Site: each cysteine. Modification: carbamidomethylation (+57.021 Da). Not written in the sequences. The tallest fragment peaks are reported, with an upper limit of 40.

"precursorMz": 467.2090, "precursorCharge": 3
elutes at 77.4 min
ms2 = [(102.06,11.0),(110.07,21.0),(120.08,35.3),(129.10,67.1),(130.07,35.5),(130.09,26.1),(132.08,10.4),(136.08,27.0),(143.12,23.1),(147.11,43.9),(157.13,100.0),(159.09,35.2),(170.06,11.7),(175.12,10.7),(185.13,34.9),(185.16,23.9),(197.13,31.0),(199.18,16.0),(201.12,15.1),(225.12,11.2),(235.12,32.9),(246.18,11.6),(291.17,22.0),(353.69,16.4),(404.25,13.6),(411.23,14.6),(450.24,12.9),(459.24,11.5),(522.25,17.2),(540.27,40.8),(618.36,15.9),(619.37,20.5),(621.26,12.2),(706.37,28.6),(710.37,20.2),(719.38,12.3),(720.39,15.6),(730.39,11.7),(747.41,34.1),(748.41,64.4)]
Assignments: 102.06 (immonium E); 129.10 (y1-H2O); 130.09 (y1-NH3); 136.08 (immonium Y); 147.11 (y1); 159.09 (immonium W); 201.12 (y2-NH3); 621.26 (y6)
Proposed peptides: {"WWYDKGECGAK": "60%"}

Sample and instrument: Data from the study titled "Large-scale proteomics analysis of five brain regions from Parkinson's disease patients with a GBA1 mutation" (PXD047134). Species of origin: Homo sapiens. Peptides were produced with trypsin as the protease. The instrument in this experiment was Q Exactive HF; ions were fragmented by HCD.